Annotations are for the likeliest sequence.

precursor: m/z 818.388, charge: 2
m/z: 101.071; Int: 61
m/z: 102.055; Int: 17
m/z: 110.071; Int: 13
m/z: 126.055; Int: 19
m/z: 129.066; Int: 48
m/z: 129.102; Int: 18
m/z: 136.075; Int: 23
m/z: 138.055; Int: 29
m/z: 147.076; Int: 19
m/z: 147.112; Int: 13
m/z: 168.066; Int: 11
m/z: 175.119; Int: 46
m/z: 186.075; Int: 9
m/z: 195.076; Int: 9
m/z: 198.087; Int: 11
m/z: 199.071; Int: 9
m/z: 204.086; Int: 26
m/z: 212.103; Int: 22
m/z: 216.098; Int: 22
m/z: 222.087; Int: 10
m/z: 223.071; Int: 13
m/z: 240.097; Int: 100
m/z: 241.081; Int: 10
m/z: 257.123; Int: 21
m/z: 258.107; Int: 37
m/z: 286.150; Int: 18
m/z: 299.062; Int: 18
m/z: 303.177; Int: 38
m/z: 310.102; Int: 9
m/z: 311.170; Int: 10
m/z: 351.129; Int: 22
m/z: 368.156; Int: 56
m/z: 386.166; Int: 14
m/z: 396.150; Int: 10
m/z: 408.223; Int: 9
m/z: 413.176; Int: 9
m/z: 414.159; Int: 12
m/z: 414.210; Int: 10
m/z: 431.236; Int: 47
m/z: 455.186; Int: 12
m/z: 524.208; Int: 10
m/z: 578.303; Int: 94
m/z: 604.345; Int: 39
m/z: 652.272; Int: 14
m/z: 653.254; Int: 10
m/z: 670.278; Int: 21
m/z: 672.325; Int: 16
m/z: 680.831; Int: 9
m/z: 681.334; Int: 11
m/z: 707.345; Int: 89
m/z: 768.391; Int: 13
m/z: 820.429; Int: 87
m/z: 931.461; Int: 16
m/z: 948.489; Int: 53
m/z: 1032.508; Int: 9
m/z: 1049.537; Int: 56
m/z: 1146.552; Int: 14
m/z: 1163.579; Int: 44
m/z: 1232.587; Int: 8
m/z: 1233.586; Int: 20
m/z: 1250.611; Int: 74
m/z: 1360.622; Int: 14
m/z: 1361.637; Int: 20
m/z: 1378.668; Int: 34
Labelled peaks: {"175.119": "y1", "303.177": "y2", "431.236": "y3", "578.303": "y4", "707.345": "y5", "820.429": "y6", "948.489": "y7", "1049.537": "y8", "1163.579": "y9", "1250.611": "y10", "1378.668": "y11", "258.107": "b2", "386.166": "b3", "286.150": "y2-NH3", "414.210": "y3-NH3", "931.461": "y7-NH3", "1032.508": "y8-NH3", "1146.552": "y9-NH3", "1233.586": "y10-NH3", "1361.637": "y11-NH3", "680.831": "y11-H2O(2+)", "240.097": "b2-H2O", "241.081": "b2-NH3", "368.156": "b3-H2O", "455.186": "b4-H2O", "670.278": "b6-H2O", "102.055": "a1", "198.087": "internal-QS-H2O", "216.098": "internal-QS", "257.123": "internal-QQ", "101.071": "imm(Q)", "681.334": "y11-H2O(2+) 13C"}
Putative peptide: EQQSNTQLEFQQR
Probability correct: 99%
PTMs: none; Elemental formula: C67H106N22O26; Explained intensity: 70%

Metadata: The sample was sourced from Drosophila melanogaster. Cleaved with trypsin. Data were collected with HCD fragmentation on Q Exactive.